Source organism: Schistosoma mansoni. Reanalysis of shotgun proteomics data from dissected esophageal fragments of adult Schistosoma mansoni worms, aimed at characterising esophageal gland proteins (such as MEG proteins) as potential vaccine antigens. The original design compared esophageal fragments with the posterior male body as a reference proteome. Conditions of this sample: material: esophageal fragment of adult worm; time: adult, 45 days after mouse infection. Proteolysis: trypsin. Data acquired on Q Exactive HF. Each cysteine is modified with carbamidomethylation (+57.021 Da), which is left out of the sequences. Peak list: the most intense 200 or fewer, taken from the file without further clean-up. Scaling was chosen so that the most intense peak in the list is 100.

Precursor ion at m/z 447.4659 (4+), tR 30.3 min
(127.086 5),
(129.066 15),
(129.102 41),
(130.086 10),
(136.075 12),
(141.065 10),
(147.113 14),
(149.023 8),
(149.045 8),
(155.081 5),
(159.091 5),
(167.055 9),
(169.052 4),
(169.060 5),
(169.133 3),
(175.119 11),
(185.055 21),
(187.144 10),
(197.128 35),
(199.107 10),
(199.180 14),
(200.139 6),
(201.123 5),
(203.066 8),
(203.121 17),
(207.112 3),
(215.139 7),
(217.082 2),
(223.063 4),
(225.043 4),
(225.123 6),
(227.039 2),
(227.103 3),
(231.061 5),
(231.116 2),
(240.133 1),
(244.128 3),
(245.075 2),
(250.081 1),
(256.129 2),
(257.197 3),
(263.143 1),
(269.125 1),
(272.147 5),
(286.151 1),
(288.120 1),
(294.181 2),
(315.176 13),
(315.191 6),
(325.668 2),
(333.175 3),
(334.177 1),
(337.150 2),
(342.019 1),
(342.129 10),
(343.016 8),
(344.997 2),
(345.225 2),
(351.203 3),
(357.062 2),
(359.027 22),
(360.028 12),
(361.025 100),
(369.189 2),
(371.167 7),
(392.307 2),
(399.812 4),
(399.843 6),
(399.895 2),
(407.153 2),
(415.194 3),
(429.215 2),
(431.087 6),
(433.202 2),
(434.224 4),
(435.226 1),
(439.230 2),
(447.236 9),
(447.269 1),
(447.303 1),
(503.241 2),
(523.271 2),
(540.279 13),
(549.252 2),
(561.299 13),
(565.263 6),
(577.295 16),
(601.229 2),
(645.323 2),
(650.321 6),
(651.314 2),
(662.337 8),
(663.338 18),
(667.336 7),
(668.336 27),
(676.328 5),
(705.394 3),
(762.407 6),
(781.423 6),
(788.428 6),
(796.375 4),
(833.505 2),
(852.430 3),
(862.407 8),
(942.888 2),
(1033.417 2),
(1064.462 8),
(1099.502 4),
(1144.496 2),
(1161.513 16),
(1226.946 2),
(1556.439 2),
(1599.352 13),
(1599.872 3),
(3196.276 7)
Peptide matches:
- NAGPTLDEHM[Oxidation]KPEGFK	90%
Modified residues: oxidation on M10
Formula: C77H119N21O26S
Calculated mass: 1785.8356 Da
Intensity explained: 13%
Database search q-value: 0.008
Protein: Glycogen debranching enzyme (A0A3Q0KC14)
Species: Schistosoma mansoni
Peak annotations:
- 129.102: y1-H2O+
- 130.086: y1-NH3+
- 147.113: y1+
- 169.060: b2-NH3+
- 294.181: y2+
- 351.203: y3+
- 577.295: y5+
- 651.314: b7-H2O+
- 705.394: y6+
- 788.428: y7-CH4SO+
- 852.430: y7+